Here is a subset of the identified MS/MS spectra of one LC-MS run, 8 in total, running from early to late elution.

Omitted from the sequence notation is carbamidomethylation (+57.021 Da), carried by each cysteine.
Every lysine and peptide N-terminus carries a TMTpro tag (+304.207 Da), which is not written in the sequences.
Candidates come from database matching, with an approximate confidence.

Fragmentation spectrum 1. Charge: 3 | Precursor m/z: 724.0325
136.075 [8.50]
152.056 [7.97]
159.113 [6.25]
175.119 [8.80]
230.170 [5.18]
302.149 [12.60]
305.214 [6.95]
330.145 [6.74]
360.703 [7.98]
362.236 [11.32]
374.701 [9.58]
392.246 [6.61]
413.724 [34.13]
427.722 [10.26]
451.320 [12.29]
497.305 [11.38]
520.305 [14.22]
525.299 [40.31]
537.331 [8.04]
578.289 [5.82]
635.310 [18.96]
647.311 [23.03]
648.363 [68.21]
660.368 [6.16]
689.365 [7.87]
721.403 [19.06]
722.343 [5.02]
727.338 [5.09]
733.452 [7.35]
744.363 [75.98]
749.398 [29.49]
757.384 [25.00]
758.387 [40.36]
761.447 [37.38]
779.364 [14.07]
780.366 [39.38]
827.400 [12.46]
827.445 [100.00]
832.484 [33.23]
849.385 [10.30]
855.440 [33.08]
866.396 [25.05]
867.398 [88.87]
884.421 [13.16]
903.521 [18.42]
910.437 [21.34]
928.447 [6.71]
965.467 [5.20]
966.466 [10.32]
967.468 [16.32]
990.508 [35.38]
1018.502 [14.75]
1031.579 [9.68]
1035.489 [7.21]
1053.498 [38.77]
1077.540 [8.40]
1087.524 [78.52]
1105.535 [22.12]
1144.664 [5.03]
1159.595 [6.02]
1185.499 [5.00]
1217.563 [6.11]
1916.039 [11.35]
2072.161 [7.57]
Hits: {"SQQIAAQLTT(ph)PPSSNSR": 0.95}
Mods: phosphorylation on T10
Chemical formula: C81[13C]7H150N25[15N]2O34P
Precursor mass error: +0.2 ppm
Neutral mass: 2169.076 Da
Order not fixed by the main ion series: T9-T10, P12-S16
Ion assignments:
y1+: 175.119
intact tag: 305.214
b1+: 392.246
b2+: 520.305
y6+: 647.311
b3+: 648.363
y7-NH3+: 727.338
a4+: 733.452
y7+: 744.363
b4+: 761.447
y8-H3PO4+: 827.400
b5+: 832.484
b6+: 903.521
y9-H3PO4+: 928.447
b7+: 1031.579
b8+: 1144.664

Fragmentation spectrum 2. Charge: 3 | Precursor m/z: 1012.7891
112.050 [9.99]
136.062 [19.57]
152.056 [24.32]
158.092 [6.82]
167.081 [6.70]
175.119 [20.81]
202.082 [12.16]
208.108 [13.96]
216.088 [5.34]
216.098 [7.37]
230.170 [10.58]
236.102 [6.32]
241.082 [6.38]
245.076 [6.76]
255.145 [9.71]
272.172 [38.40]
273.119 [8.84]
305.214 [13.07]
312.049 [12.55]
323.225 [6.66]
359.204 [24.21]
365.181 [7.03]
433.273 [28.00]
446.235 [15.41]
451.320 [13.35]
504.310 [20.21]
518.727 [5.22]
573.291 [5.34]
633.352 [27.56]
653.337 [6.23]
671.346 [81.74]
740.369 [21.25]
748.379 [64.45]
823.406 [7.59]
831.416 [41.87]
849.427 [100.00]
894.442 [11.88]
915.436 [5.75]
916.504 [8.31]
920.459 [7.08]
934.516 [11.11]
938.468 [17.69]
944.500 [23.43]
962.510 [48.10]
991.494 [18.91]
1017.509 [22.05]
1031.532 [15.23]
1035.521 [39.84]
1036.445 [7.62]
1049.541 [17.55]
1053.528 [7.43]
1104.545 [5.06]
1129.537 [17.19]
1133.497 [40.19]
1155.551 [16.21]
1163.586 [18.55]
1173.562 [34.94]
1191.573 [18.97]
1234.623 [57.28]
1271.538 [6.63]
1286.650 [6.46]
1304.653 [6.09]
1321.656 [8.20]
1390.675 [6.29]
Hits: {"QAEDTISNASSQLSS(ph)PPTS(ph)PQSSPR": 0.85, "QAEDTISNASSQLS(ph)SPPTS(ph)PQSSPR": 0.10}
Localization is not certain.
Mods: phosphorylation on S15 and phosphorylation on S19
Chemical formula: C112[13C]7H197N33[15N]2O53P2
Precursor mass error: +0.3 ppm
Neutral mass: 3035.345 Da
Order not fixed by the main ion series: S11-S15, P17-S19, P20-Q21
Ion assignments (best match):
y1-NH3+: 158.092
y1+: 175.119
internal-SN: 202.082
internal-SQ: 216.098
internal-ED: 245.076
y2-NH3+: 255.145
y2+: 272.172
internal-SNA: 273.119
intact tag: 305.214
y3+: 359.204
b1+: 433.273
y4+: 446.235
b2+: 504.310
y9++: 518.727
b3+: 633.352
y6-H2O+: 653.337
y6+: 671.346
y7-H3PO4+: 740.369
b4+: 748.379
b5-H2O+: 831.416
b5+: 849.427
a6+: 934.516
y9-H3PO4+: 938.468
b6-H2O+: 944.500
b6+: 962.510
b7-H2O+: 1031.532
y10-H3PO4+: 1035.521
y9+: 1036.445
b7+: 1049.541
y10+: 1133.497
b8+: 1163.586
b9+: 1234.623
b10+: 1321.656
b11-H2O+: 1390.675

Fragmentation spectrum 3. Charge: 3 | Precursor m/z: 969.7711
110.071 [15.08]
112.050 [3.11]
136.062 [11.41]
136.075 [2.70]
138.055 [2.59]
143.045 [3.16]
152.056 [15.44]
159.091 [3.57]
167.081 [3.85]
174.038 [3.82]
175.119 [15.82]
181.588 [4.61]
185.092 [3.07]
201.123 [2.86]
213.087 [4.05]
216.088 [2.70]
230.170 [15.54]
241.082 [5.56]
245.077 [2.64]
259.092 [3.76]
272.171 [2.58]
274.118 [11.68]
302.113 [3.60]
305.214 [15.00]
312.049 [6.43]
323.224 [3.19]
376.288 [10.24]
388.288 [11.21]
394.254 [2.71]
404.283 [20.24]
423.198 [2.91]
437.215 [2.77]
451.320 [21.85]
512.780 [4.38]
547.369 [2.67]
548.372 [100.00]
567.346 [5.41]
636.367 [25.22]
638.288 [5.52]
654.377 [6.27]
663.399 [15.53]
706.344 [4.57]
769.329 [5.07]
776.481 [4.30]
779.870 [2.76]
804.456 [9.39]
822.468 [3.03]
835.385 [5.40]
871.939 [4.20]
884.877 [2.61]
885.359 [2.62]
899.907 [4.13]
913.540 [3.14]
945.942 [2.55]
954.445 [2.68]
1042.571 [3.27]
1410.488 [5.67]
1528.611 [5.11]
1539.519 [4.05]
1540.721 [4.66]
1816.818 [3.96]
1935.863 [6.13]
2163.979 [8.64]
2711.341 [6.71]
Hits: {"VYS(ph)PAHT(ph)EEEEEEHLDPK": 0.99}
Mods: phosphorylation on S3 and phosphorylation on T7
Chemical formula: C108[13C]14H187N25[15N]4O48P2
Precursor mass error: +0.2 ppm
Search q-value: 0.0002
Neutral mass: 2906.291 Da
Order not fixed by the main ion series: S3-E13
Ion assignments:
imm. H: 110.071
imm. Y: 136.075
internal-DP-CO: 185.092
internal-DP: 213.087
internal-EE-H2O: 241.082
internal-EE: 259.092
intact tag: 305.214
a1+: 376.288
b1+: 404.283
y1+: 451.320
y2+: 548.372
b2+: 567.346
b3-H3PO4+: 636.367
y3+: 663.399
a3+: 706.344
y4+: 776.481
b5-H3PO4+: 804.456
y5+: 913.540
y13-H3PO4++: 954.445

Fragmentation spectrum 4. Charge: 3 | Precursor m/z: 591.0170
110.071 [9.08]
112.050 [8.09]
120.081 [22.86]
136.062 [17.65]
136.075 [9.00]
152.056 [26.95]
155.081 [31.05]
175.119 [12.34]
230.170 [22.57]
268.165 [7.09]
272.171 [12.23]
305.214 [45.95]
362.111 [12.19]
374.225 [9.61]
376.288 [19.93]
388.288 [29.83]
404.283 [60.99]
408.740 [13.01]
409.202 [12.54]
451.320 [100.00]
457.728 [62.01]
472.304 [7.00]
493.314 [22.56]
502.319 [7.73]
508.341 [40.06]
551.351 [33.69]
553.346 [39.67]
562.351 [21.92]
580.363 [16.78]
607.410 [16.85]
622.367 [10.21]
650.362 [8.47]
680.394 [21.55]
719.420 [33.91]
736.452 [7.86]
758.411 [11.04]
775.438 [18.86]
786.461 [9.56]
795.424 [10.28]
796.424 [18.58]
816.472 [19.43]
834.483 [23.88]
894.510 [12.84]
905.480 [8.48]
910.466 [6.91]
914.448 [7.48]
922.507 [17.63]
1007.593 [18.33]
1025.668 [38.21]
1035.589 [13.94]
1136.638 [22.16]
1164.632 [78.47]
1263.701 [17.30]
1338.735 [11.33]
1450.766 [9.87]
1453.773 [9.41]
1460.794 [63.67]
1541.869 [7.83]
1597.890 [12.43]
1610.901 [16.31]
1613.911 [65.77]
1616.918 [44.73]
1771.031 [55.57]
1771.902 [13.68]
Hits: {"RANEFLEVGK": 0.99}
Mods: only the fixed ones
Chemical formula: C67[13C]14H133N17[15N]4O22
Precursor mass error: +0.4 ppm
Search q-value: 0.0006
Neutral mass: 1770.029 Da
Order not fixed by the main ion series: R1-E4
Ion assignments:
imm. F: 120.081
intact tag: 305.214
y1+: 451.320
y2+: 508.341
y3+: 607.410
y4-NH3+: 719.420
y4+: 736.452
b4-NH3+: 758.411
b4+: 775.438
a5+: 894.510
b5-NH3+: 905.480
b5+: 922.507
a6+: 1007.593
b6+: 1035.589
a7+: 1136.638
b7+: 1164.632
b8+: 1263.701
precursor+: 1771.031

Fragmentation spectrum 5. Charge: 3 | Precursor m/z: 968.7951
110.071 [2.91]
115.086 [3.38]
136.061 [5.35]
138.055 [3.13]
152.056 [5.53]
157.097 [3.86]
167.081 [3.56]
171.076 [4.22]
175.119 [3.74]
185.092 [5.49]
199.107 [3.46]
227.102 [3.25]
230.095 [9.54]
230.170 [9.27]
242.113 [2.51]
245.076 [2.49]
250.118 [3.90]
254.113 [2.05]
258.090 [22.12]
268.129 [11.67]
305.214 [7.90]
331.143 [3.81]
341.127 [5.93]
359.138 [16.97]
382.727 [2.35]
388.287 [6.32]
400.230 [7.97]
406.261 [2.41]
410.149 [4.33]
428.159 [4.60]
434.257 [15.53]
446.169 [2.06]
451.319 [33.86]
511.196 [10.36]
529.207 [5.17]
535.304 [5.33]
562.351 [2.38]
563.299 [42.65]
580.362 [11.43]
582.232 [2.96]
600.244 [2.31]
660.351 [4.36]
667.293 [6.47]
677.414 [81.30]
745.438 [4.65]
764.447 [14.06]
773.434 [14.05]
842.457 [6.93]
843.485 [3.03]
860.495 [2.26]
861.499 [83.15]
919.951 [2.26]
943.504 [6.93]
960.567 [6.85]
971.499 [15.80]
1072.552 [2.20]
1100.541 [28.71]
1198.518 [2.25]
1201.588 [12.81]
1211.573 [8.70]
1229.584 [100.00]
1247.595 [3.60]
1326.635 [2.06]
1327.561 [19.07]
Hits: {"EEPLS(ph)EEEPCTSTAVPSPEK": 0.99}
Mods: phosphorylation on S5
Chemical formula: C108[13C]14H197N24[15N]4O48PS
Precursor mass error: -0.3 ppm
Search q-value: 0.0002
Neutral mass: 2903.363 Da
Order not fixed by the main ion series: S5-E7, P9-A14
Ion assignments:
internal-PS-CO: 157.097
internal-PS-H2O: 167.081
internal-PS: 185.092
internal-EP-CO: 199.107
internal-EP: 227.102
internal-PC-CO: 230.095
internal-PC: 258.090
intact tag: 305.214
internal-PCT-H2O: 341.127
internal-PCT: 359.138
y4++: 382.727
a1+: 406.261
b1+: 434.257
internal-PCTS: 446.169
y1+: 451.319
a2+: 535.304
y2-H2O+: 562.351
b2+: 563.299
y2+: 580.362
b3+: 660.351
y3+: 677.414
a4+: 745.438
y4+: 764.447
b4+: 773.434
b5-H3PO4+: 842.457
y5-H2O+: 843.485
y5+: 861.499
y6+: 960.567
b6-H3PO4+: 971.499
b7-H3PO4+: 1100.541
b7+: 1198.518
b8-H3PO4+: 1229.584
b9-H3PO4+: 1326.635
b8+: 1327.561

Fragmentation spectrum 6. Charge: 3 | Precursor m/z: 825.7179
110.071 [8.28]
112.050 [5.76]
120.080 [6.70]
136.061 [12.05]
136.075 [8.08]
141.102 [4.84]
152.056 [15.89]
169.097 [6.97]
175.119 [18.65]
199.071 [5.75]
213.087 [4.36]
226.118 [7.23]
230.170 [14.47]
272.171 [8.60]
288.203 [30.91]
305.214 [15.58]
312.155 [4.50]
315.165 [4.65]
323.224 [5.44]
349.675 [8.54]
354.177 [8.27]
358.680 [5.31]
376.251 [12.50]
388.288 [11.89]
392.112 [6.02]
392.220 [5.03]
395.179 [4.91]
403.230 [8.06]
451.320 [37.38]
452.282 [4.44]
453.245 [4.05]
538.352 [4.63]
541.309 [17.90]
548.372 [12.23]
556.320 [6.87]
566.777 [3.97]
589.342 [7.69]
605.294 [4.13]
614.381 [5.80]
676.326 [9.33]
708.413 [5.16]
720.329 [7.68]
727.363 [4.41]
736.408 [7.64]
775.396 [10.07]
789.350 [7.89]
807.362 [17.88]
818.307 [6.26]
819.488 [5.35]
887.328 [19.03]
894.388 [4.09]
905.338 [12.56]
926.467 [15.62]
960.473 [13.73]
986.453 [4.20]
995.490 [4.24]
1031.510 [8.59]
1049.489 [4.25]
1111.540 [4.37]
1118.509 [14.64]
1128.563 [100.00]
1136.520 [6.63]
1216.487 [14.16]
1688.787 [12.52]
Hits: {"ACS(ph)DSLESIPAGQVASDDLR": 0.98}
Mods: phosphorylation on S3
Chemical formula: C92[13C]7H165N26[15N]2O41PS
Precursor mass error: -0.1 ppm
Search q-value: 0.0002
Neutral mass: 2474.132 Da
Order not fixed by the main ion series: C2-D4, L6-I9, G12-Q13, S16-D17
Ion assignments:
internal-PA-CO: 141.102
internal-PA: 169.097
y1+: 175.119
internal-PAG: 226.118
y2+: 288.203
intact tag: 305.214
internal-PAGQ: 354.177
b1+: 376.251
y3+: 403.230
internal-PAGQV: 453.245
y5+: 605.294
y6+: 676.326
b4-H3PO4+: 720.329
y7+: 775.396
b5-H3PO4+: 807.362
b4+: 818.307
b5-H2O+: 887.328
b5+: 905.338
y9+: 960.473
y10+: 1031.510
b7-H3PO4+: 1049.489
y11-NH3+: 1111.540
y11+: 1128.563
b8-H3PO4+: 1136.520
b8-H2O+: 1216.487

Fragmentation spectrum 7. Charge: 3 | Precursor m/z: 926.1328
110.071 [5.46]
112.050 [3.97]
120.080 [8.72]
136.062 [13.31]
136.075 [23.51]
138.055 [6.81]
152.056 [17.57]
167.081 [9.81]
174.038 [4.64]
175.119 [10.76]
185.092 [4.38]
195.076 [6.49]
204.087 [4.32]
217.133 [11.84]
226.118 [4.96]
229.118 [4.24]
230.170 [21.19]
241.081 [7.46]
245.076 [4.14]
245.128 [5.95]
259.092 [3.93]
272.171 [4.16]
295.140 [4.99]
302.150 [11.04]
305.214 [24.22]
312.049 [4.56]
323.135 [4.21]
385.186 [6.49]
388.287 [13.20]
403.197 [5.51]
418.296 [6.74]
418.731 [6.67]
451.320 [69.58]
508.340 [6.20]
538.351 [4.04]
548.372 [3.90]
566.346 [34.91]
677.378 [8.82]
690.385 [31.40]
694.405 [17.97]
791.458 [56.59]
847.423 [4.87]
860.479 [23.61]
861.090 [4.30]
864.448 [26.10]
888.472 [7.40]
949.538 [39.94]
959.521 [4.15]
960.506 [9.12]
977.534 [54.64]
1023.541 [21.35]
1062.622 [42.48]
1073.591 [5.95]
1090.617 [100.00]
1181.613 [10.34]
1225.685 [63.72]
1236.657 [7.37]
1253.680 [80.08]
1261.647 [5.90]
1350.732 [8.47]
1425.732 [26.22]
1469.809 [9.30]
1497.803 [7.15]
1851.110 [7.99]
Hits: {"RNDSSILYPFGTYS(ph)PQDK": 0.99}
Mods: phosphorylation on S14
Chemical formula: C109[13C]14H189N26[15N]4O40P
Precursor mass error: -0.0 ppm
Neutral mass: 2775.377 Da
Order not fixed by the main ion series: R1-D3, G11-S14
Ion assignments:
imm. F: 120.080
imm. Y: 136.075
internal-PF-CO: 217.133
internal-PQ: 226.118
internal-PF: 245.128
internal-PFG: 302.150
intact tag: 305.214
internal-PFGT: 403.197
y1+: 451.320
y2+: 566.346
y3-NH3+: 677.378
b3+: 690.385
y3+: 694.405
y4+: 791.458
b5-NH3+: 847.423
y5-H3PO4+: 860.479
b5+: 864.448
a6+: 949.538
b6-H2O+: 959.521
b6-NH3+: 960.506
b6+: 977.534
y6-H3PO4+: 1023.541
a7+: 1062.622
b7-NH3+: 1073.591
b7+: 1090.617
y8-H3PO4+: 1181.613
a8+: 1225.685
b8-NH3+: 1236.657
b8+: 1253.680
b9+: 1350.732
y10-H3PO4+: 1425.732
a10+: 1469.809
b10+: 1497.803

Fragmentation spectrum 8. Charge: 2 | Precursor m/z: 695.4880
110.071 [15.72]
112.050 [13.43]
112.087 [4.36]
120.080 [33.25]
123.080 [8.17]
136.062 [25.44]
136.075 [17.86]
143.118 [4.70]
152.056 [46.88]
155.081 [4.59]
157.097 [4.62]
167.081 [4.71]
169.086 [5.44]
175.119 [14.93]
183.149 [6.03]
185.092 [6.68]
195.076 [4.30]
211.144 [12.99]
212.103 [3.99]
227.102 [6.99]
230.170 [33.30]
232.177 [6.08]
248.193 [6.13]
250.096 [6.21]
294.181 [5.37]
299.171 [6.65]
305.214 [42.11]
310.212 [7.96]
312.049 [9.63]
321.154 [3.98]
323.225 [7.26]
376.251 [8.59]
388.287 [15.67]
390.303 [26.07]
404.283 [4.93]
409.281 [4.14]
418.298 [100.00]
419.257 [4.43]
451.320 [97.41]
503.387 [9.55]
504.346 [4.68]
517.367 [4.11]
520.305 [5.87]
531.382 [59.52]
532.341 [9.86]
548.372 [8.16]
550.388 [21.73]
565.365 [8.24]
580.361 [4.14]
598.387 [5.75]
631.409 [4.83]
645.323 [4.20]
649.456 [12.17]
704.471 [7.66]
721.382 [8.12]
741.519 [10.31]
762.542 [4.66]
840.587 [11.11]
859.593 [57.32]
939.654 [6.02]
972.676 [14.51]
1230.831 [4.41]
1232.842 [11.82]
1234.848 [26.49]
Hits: {"IIPLVVK": 0.90, "LIPLVVK": 0.10}
Leucine and isoleucine cannot be told apart here.
Mods: only the fixed ones
Chemical formula: C55[13C]14H122N10[15N]4O14
Precursor mass error: -0.1 ppm
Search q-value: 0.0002
Neutral mass: 1388.961 Da
Order not fixed by the main ion series: none
Ion assignments (best match):
internal-IP-CO: 183.149
internal-IP: 211.144
intact tag: 305.214
internal-PLV: 310.212
a1+: 390.303
internal-PLVV: 409.281
b1+: 418.298
y1+: 451.320
a2+: 503.387
b2+: 531.382
y2+: 550.388
y3+: 649.456
b4+: 741.519
y4+: 762.542
b5+: 840.587
y5+: 859.593
b6+: 939.654
y6+: 972.676

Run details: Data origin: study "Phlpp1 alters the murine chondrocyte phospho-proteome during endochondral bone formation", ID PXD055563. The sample analysed here came from Mus musculus. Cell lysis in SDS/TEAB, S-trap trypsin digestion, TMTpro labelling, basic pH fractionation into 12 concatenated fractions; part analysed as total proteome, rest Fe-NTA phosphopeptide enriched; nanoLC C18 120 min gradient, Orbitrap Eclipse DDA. Proteolytic enzyme: trypsin.